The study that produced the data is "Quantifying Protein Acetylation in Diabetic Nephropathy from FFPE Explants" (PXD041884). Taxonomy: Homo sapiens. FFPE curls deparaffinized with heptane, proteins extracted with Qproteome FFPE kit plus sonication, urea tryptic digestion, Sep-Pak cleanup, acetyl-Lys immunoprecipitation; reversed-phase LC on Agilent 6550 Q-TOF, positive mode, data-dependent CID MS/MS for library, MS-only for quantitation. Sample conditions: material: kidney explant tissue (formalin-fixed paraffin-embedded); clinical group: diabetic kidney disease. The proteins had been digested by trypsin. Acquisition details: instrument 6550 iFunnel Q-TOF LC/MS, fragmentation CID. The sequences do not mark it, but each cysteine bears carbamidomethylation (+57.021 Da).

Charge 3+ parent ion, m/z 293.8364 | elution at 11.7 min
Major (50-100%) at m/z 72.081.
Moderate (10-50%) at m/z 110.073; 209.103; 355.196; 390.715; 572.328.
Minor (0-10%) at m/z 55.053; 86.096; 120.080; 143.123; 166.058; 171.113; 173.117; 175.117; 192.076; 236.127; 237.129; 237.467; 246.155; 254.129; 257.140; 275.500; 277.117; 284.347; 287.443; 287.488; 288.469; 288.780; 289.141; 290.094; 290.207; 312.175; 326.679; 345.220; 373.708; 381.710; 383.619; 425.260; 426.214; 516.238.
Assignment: VAHFIHR, confident
Molecular formula: C41H62N14O8 | Precursor error: -0.2 ppm | Cleavages seen: 6 of 6 | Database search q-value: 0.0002 | Protein: Serine hydroxymethyltransferase, cytosolic (SHMT1, P34896) | Location: 421-427 | Taxon: Homo sapiens
Identified fragments: 72.08 (Imm-V) | 390.72 (y6²⁺) | 209.10 (int. AH) | 572.33 (y4) | 355.20 (y5²⁺) | 110.07 (Imm-H) | 86.10 (Imm-L/I) | 171.11 (b2) | 312.18 (y2) | 175.12 (y1) | 425.26 (y3) | 120.08 (Imm-F)